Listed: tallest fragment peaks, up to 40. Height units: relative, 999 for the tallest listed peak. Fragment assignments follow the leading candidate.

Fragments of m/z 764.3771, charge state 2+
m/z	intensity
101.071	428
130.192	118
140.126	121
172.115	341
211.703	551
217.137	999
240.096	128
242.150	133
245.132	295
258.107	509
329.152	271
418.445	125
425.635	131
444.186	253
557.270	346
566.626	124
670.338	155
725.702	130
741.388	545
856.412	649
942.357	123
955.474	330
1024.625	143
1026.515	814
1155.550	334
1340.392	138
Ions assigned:
- 329.15: y3+ +N(-17.03)GR
- 444.19: y4+ +D
- 557.27: y5+ +I
- 741.39: y7+ +AL
- 856.41: y8+ +D
- 955.47: y9+ +V
- 1026.52: y10+ +A
- 1155.55: y11+ +E
- 245.13: b2+ +ML
- 217.14: a2+
- 240.10: int(QE-H2O)
- 242.15: int(LQ)
- 258.11: int(QE)
- 101.07: immonium Q
Putative peptide: MLQEAVDALIDN(-17.03)GR (confidence 70%) / something unlisted (confidence 30%)
Measured neutral mass: 1526.740 Da

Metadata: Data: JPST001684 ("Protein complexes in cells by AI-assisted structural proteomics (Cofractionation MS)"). Source organism: Bacillus subtilis subsp. subtilis str. 168. Sample details: strain: 168. Proteins were proteolysed with trypsin. Measured on Q Exactive.